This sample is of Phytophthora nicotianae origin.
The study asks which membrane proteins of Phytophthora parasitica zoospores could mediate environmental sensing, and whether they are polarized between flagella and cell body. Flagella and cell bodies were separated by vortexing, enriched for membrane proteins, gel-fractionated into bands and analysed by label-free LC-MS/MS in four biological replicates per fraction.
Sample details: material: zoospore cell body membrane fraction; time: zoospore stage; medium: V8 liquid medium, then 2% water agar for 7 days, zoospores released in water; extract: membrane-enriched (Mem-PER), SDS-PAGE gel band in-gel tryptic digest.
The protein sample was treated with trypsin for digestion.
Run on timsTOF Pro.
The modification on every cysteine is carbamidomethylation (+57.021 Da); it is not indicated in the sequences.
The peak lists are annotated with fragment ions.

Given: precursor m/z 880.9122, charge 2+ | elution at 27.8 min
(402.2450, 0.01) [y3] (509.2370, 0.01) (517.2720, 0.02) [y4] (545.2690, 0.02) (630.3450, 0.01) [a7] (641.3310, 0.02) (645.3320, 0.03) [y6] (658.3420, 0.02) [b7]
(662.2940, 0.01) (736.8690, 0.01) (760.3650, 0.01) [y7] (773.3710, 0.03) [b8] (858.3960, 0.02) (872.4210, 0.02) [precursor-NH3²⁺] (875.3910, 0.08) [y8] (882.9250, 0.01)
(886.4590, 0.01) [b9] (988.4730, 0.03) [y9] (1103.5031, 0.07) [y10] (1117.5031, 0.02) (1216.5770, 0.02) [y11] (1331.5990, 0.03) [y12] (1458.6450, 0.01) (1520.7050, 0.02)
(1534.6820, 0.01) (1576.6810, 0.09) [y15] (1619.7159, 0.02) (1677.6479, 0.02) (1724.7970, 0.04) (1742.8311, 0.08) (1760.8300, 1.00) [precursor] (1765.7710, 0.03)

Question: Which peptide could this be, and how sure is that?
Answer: ALGSTDIDIDDGADINR - 99%